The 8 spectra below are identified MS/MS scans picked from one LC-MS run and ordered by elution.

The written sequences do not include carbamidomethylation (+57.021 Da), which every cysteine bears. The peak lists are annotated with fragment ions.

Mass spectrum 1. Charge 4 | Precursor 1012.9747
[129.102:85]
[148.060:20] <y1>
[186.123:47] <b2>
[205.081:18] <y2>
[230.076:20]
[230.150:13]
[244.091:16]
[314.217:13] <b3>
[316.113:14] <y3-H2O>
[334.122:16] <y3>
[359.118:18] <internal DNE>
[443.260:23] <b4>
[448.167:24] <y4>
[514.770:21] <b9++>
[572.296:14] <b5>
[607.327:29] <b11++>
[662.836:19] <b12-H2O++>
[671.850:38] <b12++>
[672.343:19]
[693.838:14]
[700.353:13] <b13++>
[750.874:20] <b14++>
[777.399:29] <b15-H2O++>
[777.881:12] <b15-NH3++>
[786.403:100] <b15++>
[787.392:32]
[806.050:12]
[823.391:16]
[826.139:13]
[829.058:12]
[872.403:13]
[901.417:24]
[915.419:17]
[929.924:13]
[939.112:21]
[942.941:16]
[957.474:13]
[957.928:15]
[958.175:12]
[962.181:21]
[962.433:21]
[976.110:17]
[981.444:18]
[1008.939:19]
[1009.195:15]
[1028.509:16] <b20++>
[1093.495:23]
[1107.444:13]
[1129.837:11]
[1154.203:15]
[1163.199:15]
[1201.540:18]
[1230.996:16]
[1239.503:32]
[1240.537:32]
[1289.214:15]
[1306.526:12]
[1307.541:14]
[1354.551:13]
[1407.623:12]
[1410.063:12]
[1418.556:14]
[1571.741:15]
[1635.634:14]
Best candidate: GKKEEKQEAGKEGTAPSENGETKAEEAQKTESVDNEGE (0.90)

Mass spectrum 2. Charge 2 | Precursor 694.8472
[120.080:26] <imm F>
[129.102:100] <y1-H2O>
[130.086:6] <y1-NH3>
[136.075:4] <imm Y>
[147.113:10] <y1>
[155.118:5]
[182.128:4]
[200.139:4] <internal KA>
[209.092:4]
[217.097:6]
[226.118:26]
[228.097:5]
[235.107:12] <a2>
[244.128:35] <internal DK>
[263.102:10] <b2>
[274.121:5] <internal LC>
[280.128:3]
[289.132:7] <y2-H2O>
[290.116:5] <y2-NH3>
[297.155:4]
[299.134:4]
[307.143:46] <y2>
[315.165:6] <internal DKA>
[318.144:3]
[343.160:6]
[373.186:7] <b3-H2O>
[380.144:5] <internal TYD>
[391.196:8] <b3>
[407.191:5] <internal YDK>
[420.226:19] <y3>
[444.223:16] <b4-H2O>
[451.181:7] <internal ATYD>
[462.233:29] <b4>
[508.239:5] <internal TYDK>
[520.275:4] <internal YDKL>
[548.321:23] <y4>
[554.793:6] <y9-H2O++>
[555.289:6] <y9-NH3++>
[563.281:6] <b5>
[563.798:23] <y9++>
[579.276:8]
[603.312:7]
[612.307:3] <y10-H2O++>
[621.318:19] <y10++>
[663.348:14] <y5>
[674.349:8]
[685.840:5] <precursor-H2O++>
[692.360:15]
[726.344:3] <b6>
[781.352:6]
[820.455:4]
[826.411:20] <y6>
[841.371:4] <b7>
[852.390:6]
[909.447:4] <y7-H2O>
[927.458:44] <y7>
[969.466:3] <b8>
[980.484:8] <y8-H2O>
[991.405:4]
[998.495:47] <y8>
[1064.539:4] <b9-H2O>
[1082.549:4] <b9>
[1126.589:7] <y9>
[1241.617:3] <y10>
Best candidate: FDKATYDKLCK (0.99)

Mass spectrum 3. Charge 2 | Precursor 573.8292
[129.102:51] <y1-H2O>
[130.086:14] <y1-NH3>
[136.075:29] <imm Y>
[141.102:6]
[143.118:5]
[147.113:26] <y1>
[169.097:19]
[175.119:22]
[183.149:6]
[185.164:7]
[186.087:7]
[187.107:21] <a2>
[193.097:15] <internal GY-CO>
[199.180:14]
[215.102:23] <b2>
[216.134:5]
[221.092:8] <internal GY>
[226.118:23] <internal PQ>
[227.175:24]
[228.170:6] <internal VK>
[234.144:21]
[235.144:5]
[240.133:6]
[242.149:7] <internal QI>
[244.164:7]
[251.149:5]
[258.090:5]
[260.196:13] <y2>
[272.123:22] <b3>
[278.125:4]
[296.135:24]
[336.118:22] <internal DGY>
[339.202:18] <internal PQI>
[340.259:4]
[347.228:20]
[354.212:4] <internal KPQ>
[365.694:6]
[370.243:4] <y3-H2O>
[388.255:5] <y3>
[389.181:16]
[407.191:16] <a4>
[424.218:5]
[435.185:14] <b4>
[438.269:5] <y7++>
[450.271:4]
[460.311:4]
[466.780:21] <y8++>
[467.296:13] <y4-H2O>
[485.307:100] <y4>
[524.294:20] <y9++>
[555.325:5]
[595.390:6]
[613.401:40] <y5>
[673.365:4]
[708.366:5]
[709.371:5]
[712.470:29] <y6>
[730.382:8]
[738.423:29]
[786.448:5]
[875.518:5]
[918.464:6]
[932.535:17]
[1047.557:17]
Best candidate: VDGYVKPQIK (0.99)

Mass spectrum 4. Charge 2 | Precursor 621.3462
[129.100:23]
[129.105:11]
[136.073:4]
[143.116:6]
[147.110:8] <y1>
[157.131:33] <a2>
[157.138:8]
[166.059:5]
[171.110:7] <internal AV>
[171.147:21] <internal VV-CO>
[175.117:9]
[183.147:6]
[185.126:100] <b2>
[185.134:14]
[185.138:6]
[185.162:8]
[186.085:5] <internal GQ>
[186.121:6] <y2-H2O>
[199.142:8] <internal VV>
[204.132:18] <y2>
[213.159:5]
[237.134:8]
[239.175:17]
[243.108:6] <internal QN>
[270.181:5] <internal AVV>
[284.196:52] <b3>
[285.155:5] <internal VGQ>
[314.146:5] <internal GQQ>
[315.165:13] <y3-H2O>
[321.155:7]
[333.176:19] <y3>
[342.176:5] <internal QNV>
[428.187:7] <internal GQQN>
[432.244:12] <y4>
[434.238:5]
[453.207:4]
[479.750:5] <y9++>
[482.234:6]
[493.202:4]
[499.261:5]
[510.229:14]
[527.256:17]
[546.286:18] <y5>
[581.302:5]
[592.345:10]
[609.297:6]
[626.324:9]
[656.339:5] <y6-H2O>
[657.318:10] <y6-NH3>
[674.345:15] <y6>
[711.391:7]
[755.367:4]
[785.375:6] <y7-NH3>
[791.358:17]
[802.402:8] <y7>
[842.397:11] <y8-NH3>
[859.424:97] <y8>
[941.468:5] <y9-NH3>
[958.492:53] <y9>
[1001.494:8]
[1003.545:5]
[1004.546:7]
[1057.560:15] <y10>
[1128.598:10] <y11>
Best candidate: IAVVGQQNVEGK (0.99)

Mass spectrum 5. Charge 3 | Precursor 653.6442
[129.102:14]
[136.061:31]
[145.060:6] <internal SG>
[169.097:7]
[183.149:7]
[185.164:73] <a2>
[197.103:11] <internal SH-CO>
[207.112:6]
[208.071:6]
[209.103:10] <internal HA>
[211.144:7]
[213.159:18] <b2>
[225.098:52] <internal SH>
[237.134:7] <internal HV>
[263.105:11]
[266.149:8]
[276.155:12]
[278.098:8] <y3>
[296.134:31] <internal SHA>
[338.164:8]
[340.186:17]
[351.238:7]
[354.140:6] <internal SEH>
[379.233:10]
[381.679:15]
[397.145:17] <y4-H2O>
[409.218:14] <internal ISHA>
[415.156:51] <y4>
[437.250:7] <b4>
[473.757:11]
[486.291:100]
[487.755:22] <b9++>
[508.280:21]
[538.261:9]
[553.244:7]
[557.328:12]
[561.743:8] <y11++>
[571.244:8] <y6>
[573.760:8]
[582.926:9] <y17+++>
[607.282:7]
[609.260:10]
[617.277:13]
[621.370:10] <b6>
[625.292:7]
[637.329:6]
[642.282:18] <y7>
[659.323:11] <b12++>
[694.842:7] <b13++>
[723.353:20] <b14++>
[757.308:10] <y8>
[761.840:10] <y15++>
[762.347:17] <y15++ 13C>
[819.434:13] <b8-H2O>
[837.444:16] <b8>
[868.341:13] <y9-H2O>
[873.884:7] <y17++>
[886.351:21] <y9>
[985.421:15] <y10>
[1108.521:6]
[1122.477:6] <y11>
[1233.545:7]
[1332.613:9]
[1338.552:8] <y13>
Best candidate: VISHAISEHVEDAGVHSGD (0.99)

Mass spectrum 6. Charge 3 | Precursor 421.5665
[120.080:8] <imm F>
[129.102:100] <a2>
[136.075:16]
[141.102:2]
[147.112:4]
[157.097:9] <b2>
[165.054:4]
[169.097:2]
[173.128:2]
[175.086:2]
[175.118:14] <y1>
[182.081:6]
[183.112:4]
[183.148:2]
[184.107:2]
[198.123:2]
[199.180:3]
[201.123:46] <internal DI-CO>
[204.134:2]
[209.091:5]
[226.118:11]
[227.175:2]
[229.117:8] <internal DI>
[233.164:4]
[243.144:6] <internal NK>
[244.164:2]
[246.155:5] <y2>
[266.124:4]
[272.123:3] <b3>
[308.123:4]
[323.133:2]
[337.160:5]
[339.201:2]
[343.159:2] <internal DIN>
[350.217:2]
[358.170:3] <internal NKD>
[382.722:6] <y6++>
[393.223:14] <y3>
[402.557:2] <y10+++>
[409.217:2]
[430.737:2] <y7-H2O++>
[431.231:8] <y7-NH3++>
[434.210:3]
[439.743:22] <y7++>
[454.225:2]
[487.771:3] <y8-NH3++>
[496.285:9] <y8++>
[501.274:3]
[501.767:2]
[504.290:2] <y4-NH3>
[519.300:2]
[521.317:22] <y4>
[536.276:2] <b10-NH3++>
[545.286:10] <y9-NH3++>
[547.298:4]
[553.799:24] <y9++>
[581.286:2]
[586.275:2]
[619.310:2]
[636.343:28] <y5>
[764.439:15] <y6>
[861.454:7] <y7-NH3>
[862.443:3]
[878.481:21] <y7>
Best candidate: GVDINKDKFAR (0.99)

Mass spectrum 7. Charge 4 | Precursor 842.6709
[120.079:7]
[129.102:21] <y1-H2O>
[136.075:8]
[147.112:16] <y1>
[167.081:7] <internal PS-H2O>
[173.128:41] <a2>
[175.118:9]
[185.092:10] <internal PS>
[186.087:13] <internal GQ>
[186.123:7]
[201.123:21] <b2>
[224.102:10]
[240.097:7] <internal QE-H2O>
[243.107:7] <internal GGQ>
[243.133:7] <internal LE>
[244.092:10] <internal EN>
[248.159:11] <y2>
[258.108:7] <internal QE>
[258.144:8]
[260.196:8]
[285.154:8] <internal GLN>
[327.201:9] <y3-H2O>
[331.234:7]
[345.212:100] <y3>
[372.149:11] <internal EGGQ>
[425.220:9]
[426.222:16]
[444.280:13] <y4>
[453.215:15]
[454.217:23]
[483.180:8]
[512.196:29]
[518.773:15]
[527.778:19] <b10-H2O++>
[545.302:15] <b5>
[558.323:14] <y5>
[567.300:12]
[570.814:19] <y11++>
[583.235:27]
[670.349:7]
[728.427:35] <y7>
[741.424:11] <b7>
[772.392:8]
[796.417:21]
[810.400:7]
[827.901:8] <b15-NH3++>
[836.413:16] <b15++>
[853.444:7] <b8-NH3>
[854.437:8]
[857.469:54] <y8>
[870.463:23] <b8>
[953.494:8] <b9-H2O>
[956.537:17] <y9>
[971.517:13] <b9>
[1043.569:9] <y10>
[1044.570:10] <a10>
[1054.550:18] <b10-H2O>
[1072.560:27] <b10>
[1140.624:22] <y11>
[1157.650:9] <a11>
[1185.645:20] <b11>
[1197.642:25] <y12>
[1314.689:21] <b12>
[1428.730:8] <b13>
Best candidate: SLTSRPVETTLENNEGGQEQGPSVEGLNVPTK (0.99)

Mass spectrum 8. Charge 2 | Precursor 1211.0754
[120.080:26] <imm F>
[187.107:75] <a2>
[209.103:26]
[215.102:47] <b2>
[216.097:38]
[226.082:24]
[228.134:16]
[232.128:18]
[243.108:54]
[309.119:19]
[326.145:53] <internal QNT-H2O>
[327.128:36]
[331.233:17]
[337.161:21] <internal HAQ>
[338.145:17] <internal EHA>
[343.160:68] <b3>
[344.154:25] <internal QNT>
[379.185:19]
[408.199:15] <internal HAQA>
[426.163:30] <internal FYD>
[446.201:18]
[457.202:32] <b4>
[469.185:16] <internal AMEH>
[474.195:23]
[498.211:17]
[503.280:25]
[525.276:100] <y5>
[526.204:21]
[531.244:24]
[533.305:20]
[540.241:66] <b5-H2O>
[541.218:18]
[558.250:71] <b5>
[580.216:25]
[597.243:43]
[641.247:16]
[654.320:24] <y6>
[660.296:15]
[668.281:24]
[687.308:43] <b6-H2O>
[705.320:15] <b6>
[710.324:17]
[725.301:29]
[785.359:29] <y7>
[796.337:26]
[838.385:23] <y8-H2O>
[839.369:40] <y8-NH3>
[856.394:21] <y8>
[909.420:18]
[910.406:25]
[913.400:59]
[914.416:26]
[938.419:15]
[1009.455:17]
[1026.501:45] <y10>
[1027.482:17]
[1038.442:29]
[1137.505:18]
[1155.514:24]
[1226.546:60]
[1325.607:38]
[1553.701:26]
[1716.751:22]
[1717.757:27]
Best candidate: DVQNTFYDIVAELGAMEHAQAV (0.90)

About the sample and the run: Organism(s): Homo sapiens. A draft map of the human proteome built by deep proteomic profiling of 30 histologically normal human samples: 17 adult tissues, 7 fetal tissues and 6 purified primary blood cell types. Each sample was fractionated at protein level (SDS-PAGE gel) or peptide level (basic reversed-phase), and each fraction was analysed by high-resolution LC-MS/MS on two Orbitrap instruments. The sample: clinical group: histologically normal; time: fetal; material: liver; extract: basic reversed-phase peptide fractionation; method: basic reversed-phase fractionation, LTQ Orbitrap Elite; fraction: 22. Fragmented by HCD.